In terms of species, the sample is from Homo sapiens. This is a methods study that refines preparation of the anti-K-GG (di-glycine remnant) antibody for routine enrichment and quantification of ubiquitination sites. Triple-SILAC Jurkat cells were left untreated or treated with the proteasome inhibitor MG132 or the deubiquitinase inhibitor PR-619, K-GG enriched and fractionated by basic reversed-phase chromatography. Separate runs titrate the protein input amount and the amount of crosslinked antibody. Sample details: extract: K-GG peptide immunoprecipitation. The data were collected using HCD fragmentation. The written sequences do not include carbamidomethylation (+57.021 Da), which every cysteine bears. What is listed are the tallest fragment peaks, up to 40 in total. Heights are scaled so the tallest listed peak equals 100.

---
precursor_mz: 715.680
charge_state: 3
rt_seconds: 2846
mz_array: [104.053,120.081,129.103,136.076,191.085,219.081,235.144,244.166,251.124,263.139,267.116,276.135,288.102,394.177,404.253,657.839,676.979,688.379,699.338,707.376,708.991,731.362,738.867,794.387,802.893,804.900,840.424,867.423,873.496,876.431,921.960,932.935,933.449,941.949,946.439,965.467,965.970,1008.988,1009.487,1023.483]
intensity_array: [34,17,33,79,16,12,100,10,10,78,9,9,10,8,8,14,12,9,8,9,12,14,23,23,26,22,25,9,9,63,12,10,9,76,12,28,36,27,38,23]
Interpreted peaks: 404.253: y4+, 688.379: y6+ +FH, 873.496: y8+ +GK, 738.867: y13++, 802.893: y14++ +Q, 876.431: y15++ +F, 941.949: y16++ +M, 1023.483: y17++ +Y, 263.139: b2+ +VY, 394.177: b3+ +M, 129.103: y1-H2O+, 794.387: y14-NH3++, 867.423: y15-H2O++, 235.144: a2+, 276.135: int(FQ), 104.053: immonium M, 120.081: immonium F, 136.076: immonium Y
Peptide call: VYMFQYDSTHGKFHGTVK
How sure: very likely
Could also be: nothing close
Chemical formula: C99H141N25O27S | Protein's organism: Homo sapiens | Observed mass: 2144.018 Da